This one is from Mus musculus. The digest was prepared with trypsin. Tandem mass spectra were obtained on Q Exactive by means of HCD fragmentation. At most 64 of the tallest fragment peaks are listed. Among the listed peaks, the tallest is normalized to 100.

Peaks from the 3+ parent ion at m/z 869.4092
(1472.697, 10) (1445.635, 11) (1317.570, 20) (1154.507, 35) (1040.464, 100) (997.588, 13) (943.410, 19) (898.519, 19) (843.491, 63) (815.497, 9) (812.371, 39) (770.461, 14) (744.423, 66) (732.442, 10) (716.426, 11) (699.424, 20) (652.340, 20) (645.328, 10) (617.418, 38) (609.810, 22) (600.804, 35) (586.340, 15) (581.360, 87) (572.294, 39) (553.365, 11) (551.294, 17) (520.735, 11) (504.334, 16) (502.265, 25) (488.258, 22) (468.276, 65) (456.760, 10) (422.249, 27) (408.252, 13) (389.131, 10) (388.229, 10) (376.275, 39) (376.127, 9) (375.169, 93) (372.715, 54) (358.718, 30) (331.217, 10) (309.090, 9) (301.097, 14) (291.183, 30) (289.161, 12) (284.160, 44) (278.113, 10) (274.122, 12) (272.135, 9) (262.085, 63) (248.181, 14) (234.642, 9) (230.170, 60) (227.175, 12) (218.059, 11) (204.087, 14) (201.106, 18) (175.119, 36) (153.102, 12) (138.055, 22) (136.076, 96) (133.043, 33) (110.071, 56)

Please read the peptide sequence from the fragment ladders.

The uncharged mass of the precursor at m/z 869.4092 (3+) is 2605.206 Da.

The y ions, taken from the C-terminus, build up from water plus a proton (19.018):
y1 175.119: +156.101 = R
y2 289.161: +114.042 = N
y3 388.229: +99.068 = V
y4 551.294: +163.065 = Y
y5 652.340: +101.046 = T
y6 812.371: +160.031 = C(+57.02)
y7 943.410: +131.039 = M
y8 1040.464: +97.054 = P
y9 1154.507: +114.043 = N
y10 1317.570: +163.063 = Y
y(n) 1445.635: +128.065 = a gap consistent with Q, or A + G
What is left from the last y ion to MH+: 1160.58 = an open gap

b series from the N-terminal end, starting value H+ (1.007):
b1 331.217: +330.210 = T with the terminal +229.16
b2 468.276: +137.059 = H
b3 581.360: +113.084 = L/I
b4 744.423: +163.063 = Y
b5 843.491: +99.068 = V

Joining the ladders at b 843.491 and y 1445.635: 318.09 = an open gap

Sequence with mass gaps: (tmt)-THLYV{318.09}{128.065}YNPMC(cam)TYVNR. L stands for leucine or isoleucine, which have the same mass.

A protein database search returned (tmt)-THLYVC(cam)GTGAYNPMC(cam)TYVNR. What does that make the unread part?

- C(cam)GT: calculated 318.100, observed 318.09
- GA: calculated 128.059, observed 128.065
The whole peptide comes to 2605.208 Da, against 2605.206 measured.

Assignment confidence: very strong, 99%
Assigned peaks:
mz,ion
110.071,Imm-H
133.043,Imm-C(cam)
136.076,Imm-Y
175.119,y1
218.059,internal C(cam)G
230.170,intact tag
234.642,b2 2+
262.085,internal C(cam)T
272.135,y2-NH3
278.113,internal YN
289.161,y2
291.183,b3 2+
331.217,b1
372.715,b4 2+
376.127,internal C(cam)GTG
388.229,y3
389.131,internal PMC(cam)
422.249,b5 2+
468.276,b2
502.265,b6 2+
520.735,y8 2+
551.294,y4
553.365,a3
572.294,b8-H2O 2+
581.360,b3
600.804,b9-H2O 2+
609.810,b9 2+
645.328,b10 2+
652.340,y5
716.426,a4
744.423,b4
812.371,y6
815.497,a5
843.491,b5
943.410,y7
1040.464,y8
1154.507,y9
1317.570,y10
1445.635,y12